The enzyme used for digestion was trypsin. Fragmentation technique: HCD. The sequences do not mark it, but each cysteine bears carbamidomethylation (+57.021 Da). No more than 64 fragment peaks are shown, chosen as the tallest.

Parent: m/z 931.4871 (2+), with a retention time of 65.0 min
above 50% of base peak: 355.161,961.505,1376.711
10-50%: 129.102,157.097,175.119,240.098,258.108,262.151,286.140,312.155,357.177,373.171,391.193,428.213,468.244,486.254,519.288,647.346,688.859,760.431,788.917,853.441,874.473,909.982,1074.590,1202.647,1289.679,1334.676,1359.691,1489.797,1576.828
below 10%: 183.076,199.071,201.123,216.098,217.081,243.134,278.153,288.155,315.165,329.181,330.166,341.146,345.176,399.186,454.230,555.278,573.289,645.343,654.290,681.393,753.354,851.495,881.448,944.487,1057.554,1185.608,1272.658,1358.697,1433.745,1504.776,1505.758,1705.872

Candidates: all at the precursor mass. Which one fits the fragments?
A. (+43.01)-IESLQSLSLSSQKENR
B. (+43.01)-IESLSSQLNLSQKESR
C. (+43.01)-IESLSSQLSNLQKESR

C: (+43.01)-IESLSSQLSNLQKESR.

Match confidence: almost certain
Marked peaks: y12 at 1376.711, y8 at 961.505, b3-18 at 355.161, y11 at 1289.679, y9 at 1074.590, b2 at 286.140, a1 at 129.102, b3 at 373.171, y10 at 1202.647, b1 at 157.097, b4-18 at 468.244, y13 at 1489.797, y12^2 at 688.859, y2 at 262.151, y14 at 1576.828, internal ESL-18 at 312.155, y7 at 874.473, y5 at 647.346, y3 at 391.193, y4 at 519.288, y1 at 175.119, b4 at 486.254, y12-17 at 1359.691, y15^2 at 853.441, y14^2 at 788.917, y6 at 760.431, internal ESL at 330.166, internal SQL at 329.181, y15 at 1705.872, y11-17 at 1272.658, y11^2 at 645.343, b5-18 at 555.278, b5 at 573.289, y8-17 at 944.487, y12-18 at 1358.697, a3 at 345.176, internal SLS at 288.155, internal ES-18 at 199.071, internal LSN at 315.165, internal SL at 201.123, internal SQ at 216.098, internal ES at 217.081, y9-17 at 1057.554